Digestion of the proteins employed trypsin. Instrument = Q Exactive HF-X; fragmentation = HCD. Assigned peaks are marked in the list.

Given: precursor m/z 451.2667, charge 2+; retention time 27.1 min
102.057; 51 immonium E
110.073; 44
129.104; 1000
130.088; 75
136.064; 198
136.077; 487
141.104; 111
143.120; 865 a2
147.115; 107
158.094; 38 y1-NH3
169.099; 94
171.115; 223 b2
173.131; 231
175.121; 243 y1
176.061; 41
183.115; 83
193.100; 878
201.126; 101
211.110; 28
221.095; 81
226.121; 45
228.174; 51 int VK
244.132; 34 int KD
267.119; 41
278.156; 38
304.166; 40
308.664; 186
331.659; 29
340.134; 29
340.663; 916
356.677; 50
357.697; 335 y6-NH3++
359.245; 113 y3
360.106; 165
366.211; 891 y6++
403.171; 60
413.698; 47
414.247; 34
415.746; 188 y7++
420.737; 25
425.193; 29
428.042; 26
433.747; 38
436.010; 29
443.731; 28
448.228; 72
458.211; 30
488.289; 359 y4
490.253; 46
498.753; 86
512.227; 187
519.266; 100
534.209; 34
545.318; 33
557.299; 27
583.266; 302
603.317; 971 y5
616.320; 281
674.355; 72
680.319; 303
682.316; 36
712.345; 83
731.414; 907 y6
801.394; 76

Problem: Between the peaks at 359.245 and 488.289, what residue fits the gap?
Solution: Delta = 129.044; match: glutamate (E) (residue mass 129.043).

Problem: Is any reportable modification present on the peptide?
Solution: Nope.

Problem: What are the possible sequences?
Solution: AVKDEAIR
How sure: 0.99

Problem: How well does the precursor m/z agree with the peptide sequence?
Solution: theoretical_mz=451.2587; error=+17.7 ppm.

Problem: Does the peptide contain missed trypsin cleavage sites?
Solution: Missed after K3; count 1.